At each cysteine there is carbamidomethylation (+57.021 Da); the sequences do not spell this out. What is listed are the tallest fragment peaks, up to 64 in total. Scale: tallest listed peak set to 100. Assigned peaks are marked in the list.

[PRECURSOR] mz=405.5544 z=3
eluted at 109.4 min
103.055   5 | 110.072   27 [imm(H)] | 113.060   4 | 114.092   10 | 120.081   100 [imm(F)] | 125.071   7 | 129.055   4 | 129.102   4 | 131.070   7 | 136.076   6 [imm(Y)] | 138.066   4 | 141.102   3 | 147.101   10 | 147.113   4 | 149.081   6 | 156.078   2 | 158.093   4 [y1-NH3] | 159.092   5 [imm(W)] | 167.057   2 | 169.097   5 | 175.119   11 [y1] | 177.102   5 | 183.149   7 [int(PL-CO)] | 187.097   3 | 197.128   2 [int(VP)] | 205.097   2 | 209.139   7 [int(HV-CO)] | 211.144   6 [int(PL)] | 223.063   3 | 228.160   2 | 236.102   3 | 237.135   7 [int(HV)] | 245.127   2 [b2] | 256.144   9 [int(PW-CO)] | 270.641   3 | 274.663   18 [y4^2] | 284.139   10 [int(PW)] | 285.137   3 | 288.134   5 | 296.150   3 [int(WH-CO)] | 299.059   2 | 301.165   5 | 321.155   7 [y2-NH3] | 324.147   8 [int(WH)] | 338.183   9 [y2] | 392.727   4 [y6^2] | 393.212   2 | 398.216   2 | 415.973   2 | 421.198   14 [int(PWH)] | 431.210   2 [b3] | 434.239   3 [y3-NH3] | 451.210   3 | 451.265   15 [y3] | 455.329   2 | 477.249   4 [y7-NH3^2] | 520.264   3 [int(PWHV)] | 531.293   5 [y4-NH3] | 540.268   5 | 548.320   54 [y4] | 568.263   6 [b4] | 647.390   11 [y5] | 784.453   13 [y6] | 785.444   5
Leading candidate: FPWHVPLYR, probability 99%
Modified residues: none | Formula: C62H83N15O11 | Theoretical neutral mass: 1213.6396 Da | Error: +1.4 ppm | Matched intensity: 74% | Bond coverage: 7 of 8 | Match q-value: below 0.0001 | Protein's organism: Chlamydomonas reinhardtii | Stretches of unproven order: F1-P2

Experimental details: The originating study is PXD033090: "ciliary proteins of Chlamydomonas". Species of origin: Chlamydomonas reinhardtii. The sample: strain: 21gr (CC-1690, mt+); genotype: wild type; material: cilia. Protease: trypsin. Instrument = Q Exactive HF; fragmentation = HCD.